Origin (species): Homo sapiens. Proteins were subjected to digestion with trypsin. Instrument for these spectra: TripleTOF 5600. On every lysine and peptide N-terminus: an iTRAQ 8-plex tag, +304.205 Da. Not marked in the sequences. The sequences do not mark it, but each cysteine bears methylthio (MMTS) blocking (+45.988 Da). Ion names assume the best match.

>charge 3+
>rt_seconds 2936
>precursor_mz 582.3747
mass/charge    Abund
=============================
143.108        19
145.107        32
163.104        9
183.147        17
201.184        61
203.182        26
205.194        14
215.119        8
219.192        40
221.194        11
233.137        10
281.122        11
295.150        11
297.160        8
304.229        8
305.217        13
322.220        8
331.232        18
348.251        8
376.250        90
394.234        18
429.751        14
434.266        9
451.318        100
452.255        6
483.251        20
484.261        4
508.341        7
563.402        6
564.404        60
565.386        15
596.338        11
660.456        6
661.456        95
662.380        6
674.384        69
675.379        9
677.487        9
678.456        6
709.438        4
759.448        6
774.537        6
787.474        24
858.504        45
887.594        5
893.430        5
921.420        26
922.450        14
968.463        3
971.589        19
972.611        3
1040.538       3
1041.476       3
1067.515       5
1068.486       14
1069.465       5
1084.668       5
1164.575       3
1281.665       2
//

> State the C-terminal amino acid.
Lysine [K].

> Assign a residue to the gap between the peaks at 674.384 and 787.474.
Taking the difference yields 113.090, in agreement with leucine or isoleucine (L/I), residue mass 113.084.

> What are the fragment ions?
{"451.318": "y1 +K", "564.404": "y2 +L", "661.456": "y3 +P", "331.232": "y3^2", "774.537": "y4 +L", "376.250": "b1 +A", "674.384": "b5", "787.474": "b6 +L", "858.504": "b7 +A", "971.589": "b8 +L", "1084.668": "b9 +L", "348.251": "a1"}

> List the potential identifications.
APGSGLALLPLK (almost certain, 99%)

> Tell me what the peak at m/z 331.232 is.
m/z 331.232: y3^2, the last 3 residues (PLK), charge 2+.

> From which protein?
Epiplakin (EPPK1, P58107), residues 221 to 232.